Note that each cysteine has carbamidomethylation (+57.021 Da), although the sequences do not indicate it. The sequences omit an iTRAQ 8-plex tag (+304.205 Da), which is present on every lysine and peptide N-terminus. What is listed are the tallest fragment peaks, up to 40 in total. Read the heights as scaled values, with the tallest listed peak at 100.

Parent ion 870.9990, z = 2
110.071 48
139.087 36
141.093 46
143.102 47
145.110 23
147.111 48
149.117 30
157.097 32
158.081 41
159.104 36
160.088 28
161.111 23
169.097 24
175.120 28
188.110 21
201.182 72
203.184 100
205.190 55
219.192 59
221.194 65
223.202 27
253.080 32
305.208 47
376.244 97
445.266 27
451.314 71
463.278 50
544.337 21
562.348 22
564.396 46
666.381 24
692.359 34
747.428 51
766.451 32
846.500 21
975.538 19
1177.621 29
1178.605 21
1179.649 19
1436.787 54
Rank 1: ASVGQVESDLK (0.99)
PTMs: only the fixed ones | Elemental formula: C61[13C]14H129N19[15N]2O25 | Error: -2.5 ppm | Explained intensity: 31% | Bond coverage: 8 of 10 | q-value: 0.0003 | Residues whose order the peaks leave open: G4-Q5, S8-D9
Peak labels:
m/z 451.314: y1
m/z 564.396: y2
m/z 766.451: y4
m/z 1179.649: y8
m/z 376.244: b1
m/z 463.278: b2
m/z 562.348: b3
m/z 747.428: b5
m/z 846.500: b6
m/z 975.538: b7
m/z 1177.621: b9
m/z 445.266: b2-H2O
m/z 544.337: b3-H2O

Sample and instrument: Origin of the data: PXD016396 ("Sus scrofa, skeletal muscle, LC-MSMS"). Organism(s): Sus scrofa domesticus. The sample: run type: fraction series; strain: Duroc x Landrace x Large White crossbred; material: longissimus dorsi skeletal muscle; multiplexed diets: control (1.31% lysine), lysine deficiency (0.83% lysine), lysine rescue, pooled reference; fraction: 8. Digestion protease: trypsin. Acquisition: HCD on Orbitrap Fusion.